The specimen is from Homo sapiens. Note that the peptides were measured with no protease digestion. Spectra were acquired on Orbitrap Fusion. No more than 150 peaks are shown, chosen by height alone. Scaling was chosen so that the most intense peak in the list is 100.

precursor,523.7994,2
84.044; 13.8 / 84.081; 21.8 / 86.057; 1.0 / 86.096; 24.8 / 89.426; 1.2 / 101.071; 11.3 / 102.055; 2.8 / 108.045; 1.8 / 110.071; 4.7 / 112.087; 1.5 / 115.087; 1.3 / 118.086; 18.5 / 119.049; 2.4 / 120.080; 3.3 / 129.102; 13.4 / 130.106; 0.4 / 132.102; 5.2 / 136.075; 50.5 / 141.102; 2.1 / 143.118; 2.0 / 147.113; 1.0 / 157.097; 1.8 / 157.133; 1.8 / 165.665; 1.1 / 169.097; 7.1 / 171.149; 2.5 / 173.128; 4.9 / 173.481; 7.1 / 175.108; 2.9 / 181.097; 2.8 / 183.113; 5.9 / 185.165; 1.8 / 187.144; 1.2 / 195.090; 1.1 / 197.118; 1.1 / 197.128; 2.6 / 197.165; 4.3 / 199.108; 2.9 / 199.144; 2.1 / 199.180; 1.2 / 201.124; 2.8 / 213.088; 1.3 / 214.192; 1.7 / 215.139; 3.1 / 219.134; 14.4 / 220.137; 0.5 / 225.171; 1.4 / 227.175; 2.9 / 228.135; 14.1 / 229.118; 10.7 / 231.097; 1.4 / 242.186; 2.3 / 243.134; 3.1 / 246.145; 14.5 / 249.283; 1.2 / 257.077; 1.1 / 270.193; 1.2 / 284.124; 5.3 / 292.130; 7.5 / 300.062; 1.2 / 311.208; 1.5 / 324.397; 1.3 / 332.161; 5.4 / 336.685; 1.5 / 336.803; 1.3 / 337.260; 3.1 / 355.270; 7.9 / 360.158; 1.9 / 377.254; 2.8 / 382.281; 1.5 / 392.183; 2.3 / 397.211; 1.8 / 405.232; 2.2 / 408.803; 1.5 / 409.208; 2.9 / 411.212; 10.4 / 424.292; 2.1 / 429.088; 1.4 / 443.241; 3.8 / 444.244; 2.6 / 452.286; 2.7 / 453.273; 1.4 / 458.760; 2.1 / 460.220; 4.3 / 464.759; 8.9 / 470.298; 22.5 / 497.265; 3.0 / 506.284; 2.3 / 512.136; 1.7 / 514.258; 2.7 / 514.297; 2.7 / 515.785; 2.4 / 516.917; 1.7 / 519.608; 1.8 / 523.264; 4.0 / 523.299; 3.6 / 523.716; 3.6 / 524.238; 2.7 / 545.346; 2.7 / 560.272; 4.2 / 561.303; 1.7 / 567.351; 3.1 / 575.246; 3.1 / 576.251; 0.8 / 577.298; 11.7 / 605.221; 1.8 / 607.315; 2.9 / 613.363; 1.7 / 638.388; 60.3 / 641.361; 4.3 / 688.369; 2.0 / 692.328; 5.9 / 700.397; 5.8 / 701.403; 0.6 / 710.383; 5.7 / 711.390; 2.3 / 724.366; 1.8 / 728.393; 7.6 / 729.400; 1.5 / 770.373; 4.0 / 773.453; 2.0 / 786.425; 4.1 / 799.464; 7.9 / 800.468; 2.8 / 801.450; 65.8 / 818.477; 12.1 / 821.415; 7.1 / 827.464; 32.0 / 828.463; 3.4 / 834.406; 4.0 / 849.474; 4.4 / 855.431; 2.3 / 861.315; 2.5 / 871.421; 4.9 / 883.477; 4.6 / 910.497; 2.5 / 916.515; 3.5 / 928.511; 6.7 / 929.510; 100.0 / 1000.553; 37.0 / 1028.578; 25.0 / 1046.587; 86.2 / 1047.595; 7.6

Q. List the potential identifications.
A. KILDPAYQV
ID confidence: near certain

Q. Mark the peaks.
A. {"118.086": "y1 +V", "246.145": "y2 +Q", "409.208": "y3 +Y", "577.298": "y5 +PA", "692.328": "y6 +D", "242.186": "b2 +KI", "355.270": "b3 +L", "470.298": "b4 +D", "567.351": "b5 +P", "638.388": "b6 +A", "801.450": "b7 +Y", "929.510": "b8 +Q", "228.135": "y2-H2O", "229.118": "y2-NH3", "392.183": "y3-NH3", "560.272": "y5-NH3", "337.260": "b3-H2O", "452.286": "b4-H2O", "453.273": "b4-NH3", "214.192": "a2", "773.453": "a7", "1046.587": "precursor", "141.102": "internal PA-CO", "169.097": "internal PA", "199.180": "internal IL-CO", "213.088": "internal DP", "227.175": "internal IL", "284.124": "internal DPA", "292.130": "internal YQ", "332.161": "internal PAY", "397.211": "internal LDPA", "460.220": "internal PAYQ", "84.044": "imm. Q-NH3", "84.081": "imm. K-NH3", "86.096": "imm. L/I", "101.071": "imm. Q", "136.075": "imm. Y", "1047.595": "precursor isotope"}
Likely co-fragmented peptide: RLIEESVTV (2+), giving y2 219.134, b2 270.193, y4 405.232, b5 641.361, b6 728.393, b7 827.464, b8 928.511